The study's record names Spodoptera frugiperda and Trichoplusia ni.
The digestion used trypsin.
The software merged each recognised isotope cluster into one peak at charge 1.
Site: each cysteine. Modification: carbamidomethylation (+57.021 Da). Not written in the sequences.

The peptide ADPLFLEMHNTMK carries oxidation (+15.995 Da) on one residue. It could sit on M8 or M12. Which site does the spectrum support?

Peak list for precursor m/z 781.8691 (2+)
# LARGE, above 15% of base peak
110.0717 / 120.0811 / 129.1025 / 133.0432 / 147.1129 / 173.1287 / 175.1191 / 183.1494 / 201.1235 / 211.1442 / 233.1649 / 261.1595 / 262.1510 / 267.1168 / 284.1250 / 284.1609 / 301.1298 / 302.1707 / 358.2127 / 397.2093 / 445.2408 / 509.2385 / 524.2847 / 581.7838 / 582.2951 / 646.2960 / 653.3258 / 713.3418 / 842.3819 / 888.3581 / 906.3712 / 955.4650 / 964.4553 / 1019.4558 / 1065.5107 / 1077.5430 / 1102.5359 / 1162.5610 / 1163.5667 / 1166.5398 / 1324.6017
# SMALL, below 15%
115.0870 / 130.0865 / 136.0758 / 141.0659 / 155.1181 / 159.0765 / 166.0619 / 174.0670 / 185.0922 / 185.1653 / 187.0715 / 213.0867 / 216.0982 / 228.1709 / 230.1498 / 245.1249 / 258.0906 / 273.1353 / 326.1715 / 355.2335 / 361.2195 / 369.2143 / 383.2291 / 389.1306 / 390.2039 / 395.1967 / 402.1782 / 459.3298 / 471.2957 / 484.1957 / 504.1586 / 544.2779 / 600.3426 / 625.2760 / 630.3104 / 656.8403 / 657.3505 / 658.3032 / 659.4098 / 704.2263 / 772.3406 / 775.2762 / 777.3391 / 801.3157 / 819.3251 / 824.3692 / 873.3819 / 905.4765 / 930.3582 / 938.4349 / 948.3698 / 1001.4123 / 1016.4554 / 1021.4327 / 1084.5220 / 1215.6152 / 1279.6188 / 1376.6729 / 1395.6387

Placement on M12 fits y3 at 395.1967, y4 at 509.2385 and y5 at 646.2960; placement on M8 does not. ADPLFLEMHNTM(ox)K, with M12 as the site.

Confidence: near certain
What each peak is: {"imm. H": 110.0717, "imm. F": 120.0811, "y1-H2O": 129.1025, "y1-NH3": 130.0865, "y1": 147.1129, "a2": 159.0765, "b2": 187.0715, "y2-CH4SO": 230.1498, "b3": 284.1250, "a4": 369.2143, "y3": 395.1967, "b4": 397.2093, "y4-CH4SO": 445.2408, "y4": 509.2385, "b5": 544.2779, "y5": 646.2960, "y6-CH4SO": 713.3418, "y6": 777.3391, "y7-CH4SO": 842.3819, "y7": 906.3712, "y8-CH4SO": 955.4650, "y8": 1019.4558, "y9-CH4SO": 1102.5359, "y9": 1166.5398, "y10-CH4SO": 1215.6152, "y10": 1279.6188, "y11": 1376.6729}